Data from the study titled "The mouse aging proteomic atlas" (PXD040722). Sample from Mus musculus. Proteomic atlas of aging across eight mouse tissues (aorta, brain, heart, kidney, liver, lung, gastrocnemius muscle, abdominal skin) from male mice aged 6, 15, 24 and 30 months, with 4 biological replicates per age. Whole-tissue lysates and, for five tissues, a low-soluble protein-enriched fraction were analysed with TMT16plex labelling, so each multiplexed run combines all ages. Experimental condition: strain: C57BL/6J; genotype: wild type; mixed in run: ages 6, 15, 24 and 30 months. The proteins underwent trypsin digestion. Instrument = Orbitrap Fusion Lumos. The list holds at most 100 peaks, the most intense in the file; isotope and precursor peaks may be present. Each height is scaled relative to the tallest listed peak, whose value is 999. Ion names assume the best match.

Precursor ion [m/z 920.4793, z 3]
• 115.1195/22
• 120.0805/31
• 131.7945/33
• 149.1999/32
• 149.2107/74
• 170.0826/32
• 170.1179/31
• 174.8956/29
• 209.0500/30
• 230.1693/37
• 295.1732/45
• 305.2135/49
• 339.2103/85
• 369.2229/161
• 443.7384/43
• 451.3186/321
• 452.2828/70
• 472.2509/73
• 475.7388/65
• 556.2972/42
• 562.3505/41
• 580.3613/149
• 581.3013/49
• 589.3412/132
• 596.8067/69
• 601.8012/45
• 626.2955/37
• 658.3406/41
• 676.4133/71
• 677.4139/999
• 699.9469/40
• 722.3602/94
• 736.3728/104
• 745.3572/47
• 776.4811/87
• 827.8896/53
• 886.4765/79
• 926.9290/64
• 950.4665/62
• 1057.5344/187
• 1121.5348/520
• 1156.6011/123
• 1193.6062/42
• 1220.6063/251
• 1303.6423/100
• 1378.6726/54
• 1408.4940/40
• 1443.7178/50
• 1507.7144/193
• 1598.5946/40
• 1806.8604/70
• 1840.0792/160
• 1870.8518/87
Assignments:
  451.3186 y1 +K(+304.21)
  580.3613 y2 +E
  677.4139 y3 +P
  339.2103 y3 2+
  776.4811 y4 +V
  452.2828 b1 +(+304.21)-F
  589.3412 b2 +H
  295.1732 b2 2+
  736.3728 b3 +M(+15.99)
  950.4665 b5 +VD
  475.7388 b5 2+
  1121.5348 b7 +GN
  1220.6063 b8 +V
  1378.6726 b10 +TG
  1507.7144 b11 +E
  827.8896 b12 2+ +F
  1870.8518 b14 +TD
  562.3505 y2-H2O
  886.4765 b5-CH4SO
  1057.5344 b7-CH4SO
  1156.6011 b8-CH4SO
  601.8012 b8-H2O 2+
  1303.6423 b9-H2O
  1443.7178 b11-CH4SO
  745.3572 b11-H2O 2+
  1806.8604 b14-CH4SO
  926.9290 b14-H2O 2+
  120.0805 immonium F
  305.2135 intact tag
Possible peptides: {"(+304.21)-FHM(+15.99)VDGNVTGEFTDLVPEK(+304.21)": "confident"}
Molecular formula: C111[13C]14H193N25[15N]4O38S; Calculated monoisotopic mass: 2758.4133 Da; Precursor error: +1.0 ppm; Matched intensity: 76%; Bonds covered: 14 of 18; Protein: Activator of 90 kDa heat shock protein ATPase homolog 1 (Ahsa1, Q8BK64); Protein positions: 250-268; Measured neutral mass: 2758.416 Da